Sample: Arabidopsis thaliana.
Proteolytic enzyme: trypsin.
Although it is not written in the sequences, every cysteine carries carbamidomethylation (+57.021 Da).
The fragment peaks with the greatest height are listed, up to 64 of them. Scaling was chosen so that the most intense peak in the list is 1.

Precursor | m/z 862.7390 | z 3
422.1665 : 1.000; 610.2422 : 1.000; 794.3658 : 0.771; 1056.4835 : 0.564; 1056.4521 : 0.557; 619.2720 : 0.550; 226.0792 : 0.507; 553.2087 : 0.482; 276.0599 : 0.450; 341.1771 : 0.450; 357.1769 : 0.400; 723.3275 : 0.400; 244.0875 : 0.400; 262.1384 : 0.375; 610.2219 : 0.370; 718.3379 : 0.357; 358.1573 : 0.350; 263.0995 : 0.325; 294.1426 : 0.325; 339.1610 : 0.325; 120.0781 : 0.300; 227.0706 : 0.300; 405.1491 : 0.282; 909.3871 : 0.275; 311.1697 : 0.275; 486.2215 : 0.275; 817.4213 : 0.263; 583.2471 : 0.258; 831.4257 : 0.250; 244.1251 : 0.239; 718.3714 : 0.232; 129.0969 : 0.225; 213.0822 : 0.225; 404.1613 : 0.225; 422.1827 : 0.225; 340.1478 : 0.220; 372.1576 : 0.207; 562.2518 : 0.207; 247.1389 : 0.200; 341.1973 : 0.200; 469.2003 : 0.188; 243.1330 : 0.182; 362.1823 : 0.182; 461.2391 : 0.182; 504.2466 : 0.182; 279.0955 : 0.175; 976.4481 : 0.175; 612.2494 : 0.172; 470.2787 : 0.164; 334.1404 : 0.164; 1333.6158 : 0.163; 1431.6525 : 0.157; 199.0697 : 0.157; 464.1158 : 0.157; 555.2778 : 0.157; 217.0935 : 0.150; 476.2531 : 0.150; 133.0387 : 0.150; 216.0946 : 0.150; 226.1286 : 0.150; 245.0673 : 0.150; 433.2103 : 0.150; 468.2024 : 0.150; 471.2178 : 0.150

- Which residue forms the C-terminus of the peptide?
  Lysine [K].

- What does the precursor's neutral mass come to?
  Neutral mass: 2585.195 Da; formula: (m/z − 1.00728) × 3.

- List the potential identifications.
  ENIEDLPDKYDVVFDAIGMCDK
Certainty: 99%

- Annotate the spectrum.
  120.0781 F immonium, 216.0946 a2+, 226.0792 b2-H2O+, 227.0706 b2-NH3+, 243.1330 internal-IE, 244.1251 y2-H2O+, 262.1384 y2+, 334.1404 internal-FDA, 339.1610 b3-H2O+, 340.1478 b3-NH3+, 357.1769 b3+, 404.1613 y3-H2O+, 405.1491 y3-NH3+, 422.1665 y3+, 433.2103 internal-VFDA, 461.2391 internal-DVVF, 468.2024 b4-H2O+, 469.2003 b4-NH3+, 486.2215 b4+, 504.2466 internal-PDKY, 553.2087 y4+, 583.2471 b5-H2O+, 610.2422 y5+, 619.2720 y11-NH3++, 718.3379 internal-PDKYDV, 723.3275 y6+, 794.3658 y7+, 909.3871 y8+, 1056.4521 y9+, 1431.6525 b12+